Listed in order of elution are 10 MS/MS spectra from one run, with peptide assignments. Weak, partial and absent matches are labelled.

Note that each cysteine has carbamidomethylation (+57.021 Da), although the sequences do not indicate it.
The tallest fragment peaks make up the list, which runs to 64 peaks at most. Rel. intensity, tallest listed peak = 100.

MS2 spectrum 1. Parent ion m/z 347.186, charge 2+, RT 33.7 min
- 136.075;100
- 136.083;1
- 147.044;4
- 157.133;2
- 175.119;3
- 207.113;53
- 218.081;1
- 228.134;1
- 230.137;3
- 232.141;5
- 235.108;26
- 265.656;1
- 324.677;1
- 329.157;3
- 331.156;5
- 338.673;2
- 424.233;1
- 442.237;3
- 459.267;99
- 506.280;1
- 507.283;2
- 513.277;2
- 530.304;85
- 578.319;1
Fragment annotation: -
Match: unidentified

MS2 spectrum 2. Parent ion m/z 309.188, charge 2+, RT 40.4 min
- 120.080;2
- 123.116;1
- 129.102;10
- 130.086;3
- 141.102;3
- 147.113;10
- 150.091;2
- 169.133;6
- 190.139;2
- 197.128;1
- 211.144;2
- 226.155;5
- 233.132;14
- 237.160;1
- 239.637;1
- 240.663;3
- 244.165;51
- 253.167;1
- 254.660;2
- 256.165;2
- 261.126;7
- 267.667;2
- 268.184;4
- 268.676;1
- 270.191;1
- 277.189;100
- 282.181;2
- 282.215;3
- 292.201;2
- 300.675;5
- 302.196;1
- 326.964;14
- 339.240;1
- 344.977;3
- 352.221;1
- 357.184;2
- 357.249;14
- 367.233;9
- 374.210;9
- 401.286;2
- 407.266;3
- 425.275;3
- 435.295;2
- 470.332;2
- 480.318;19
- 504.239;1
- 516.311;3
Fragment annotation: -
Match: unassigned

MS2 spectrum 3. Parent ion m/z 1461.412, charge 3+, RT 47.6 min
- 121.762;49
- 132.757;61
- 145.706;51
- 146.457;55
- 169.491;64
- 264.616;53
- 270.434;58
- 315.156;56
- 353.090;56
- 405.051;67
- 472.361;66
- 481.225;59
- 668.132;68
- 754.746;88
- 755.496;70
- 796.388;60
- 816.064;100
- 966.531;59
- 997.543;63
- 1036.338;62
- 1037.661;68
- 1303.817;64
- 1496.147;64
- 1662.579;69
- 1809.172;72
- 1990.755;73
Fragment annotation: -
Match: not identified

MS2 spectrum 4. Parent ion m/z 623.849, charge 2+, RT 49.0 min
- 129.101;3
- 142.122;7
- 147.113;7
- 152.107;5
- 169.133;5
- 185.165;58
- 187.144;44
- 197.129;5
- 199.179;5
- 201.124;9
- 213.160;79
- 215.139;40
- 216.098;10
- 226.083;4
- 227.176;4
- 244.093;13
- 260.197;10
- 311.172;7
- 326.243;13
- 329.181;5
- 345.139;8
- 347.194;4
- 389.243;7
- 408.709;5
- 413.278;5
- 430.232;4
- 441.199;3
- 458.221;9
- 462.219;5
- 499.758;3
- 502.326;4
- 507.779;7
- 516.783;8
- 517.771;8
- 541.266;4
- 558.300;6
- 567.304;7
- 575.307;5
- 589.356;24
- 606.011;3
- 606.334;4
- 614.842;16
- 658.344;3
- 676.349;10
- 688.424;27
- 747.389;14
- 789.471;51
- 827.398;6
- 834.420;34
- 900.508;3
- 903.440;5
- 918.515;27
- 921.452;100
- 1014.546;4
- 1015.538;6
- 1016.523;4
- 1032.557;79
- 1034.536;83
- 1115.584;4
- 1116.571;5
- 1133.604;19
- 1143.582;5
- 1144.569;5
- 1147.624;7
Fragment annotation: y1 +K 147.113 | y2 +L 260.197 | y3 +E 389.243 | y4 +I 502.326 | y5 +S 589.356 | y6 +V 688.424 | y7 +T 789.471 | y8 +E 918.515 | y9 +N 1032.557 | y9 2+ 516.783 | y10 +T 1133.604 | y10 2+ 567.304 | b2 +LT 215.139 | b3 +N 329.181 | b4 +E 458.221 | b6 +TV 658.344 | y1-H2O 129.101 | y8-H2O 900.508 | y9-H2O 1014.546 | y9-NH3 1015.538 | y9-H2O 2+ 507.779 | y10-H2O 1115.584 | y10-NH3 1116.571 | y10-H2O 2+ 558.300 | b2-H2O 197.129 | b3-H2O 311.172 | b4-NH3 441.199 | b5-H2O 541.266 | a2 187.144 | a4 430.232 | precursor-H2O 2+ 614.842 | internal TV 201.124 | internal TN 216.098 | internal NE-H2O 226.083 | internal NE 244.093 | internal TNE 345.139
Match: LTNETVSIELK
Conf.: very strong
Not ruled out: none close
Modifications: none
Formula: C54H95N13O20
Calculated monoisotopic mass: 1245.6816 Da

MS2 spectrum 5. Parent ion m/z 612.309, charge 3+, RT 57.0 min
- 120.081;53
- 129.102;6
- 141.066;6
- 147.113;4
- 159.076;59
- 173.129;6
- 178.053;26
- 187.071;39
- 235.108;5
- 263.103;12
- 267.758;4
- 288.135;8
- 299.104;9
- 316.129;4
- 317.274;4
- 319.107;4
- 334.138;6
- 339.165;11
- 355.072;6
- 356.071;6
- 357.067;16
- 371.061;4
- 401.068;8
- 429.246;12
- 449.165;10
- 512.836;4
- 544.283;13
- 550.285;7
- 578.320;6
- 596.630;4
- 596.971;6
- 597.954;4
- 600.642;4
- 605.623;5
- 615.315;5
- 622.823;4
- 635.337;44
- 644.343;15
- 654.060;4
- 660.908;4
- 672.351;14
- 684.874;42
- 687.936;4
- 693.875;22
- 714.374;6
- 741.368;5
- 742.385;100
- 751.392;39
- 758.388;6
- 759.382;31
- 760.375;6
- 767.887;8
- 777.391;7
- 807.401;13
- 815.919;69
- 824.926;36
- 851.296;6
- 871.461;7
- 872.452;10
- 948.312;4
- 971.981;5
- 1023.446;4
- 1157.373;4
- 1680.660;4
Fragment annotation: -
Match: no confident match

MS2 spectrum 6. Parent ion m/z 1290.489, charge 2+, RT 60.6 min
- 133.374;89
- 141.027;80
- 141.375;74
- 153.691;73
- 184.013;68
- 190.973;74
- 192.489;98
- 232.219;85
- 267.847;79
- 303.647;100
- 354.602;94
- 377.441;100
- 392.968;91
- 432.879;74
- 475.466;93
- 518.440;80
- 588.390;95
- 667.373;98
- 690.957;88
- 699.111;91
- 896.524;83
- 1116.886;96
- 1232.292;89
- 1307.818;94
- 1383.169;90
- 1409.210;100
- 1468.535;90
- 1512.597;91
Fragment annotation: -
Match: unknown

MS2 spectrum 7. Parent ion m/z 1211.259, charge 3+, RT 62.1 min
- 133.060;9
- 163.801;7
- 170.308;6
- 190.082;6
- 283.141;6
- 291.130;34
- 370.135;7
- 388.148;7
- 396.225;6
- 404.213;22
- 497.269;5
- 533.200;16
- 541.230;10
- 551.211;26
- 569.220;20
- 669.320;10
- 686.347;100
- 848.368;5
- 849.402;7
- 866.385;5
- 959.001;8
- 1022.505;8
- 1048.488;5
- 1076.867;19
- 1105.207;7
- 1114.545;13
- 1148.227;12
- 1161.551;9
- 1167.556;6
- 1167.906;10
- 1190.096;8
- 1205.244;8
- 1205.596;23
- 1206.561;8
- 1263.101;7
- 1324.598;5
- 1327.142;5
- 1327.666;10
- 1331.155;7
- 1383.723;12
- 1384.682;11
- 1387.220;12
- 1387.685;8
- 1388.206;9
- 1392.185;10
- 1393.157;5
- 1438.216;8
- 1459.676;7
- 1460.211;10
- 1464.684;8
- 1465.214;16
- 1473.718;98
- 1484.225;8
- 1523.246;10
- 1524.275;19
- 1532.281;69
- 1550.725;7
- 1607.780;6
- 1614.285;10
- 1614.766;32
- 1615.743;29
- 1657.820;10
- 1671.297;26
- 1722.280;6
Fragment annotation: -
Match: unassigned

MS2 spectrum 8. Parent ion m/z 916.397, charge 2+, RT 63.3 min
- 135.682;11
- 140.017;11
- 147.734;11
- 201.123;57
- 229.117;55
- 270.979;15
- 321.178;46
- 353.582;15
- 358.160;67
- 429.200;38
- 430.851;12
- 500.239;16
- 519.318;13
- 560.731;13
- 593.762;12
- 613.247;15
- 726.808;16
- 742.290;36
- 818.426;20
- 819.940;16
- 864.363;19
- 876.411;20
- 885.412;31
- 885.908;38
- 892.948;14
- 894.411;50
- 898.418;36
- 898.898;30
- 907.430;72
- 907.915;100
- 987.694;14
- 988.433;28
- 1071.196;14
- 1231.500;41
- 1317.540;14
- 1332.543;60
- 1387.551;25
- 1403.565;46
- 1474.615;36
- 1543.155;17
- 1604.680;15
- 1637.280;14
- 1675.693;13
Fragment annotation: -
Match: unassigned

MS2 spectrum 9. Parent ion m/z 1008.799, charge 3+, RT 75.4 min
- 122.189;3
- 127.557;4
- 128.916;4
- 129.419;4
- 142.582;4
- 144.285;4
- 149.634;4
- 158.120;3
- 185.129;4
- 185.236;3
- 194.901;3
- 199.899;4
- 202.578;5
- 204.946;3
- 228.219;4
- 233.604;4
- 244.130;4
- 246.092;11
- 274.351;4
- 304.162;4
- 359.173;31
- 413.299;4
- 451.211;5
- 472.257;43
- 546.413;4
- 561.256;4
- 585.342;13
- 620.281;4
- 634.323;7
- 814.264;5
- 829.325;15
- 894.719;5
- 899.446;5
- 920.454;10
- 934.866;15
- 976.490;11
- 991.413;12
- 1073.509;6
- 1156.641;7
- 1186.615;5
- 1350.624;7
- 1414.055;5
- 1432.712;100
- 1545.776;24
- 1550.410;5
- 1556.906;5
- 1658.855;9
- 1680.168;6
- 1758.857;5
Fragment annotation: y2 +ER 304.162 | y13 2+ 829.325 | y15 2+ +PN 934.866 | y16 2+ +L 991.413 | b2 +AL 185.129 | b11 1156.641
Match: ALLSEELSSILPNPDFDDEEEDYVER
Conf.: weak
Not ruled out: none close

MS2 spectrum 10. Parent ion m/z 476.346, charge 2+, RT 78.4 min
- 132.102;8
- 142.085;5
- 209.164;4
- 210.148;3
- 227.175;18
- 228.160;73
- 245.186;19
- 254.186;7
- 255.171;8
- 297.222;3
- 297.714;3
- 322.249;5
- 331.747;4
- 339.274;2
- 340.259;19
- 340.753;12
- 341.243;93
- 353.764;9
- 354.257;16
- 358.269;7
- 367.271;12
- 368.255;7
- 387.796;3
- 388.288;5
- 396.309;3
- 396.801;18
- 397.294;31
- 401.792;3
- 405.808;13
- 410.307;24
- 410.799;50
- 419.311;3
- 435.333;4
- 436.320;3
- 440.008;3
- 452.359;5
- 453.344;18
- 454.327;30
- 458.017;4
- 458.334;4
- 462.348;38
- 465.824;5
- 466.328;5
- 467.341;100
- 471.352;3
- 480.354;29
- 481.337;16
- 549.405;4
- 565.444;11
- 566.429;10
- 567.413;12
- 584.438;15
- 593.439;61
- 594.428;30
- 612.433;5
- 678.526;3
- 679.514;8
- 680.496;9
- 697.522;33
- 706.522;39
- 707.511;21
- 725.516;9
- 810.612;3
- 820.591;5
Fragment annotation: -
Match: no reliable match

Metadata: Origin (species): Schizosaccharomyces pombe. The study asks which proteins associate with the essential fission yeast G-patch protein Cwf28, to place it within the spliceosome. Native Cwf28-containing complexes were isolated by tandem affinity purification from a TAP-tagged strain and identified by LC-MS/MS. Two biological replicates were each measured in technical duplicate, with no control pulldown. The proteins were cleaved with trypsin. Recorded with HCD fragmentation (instrument: LTQ Orbitrap Elite).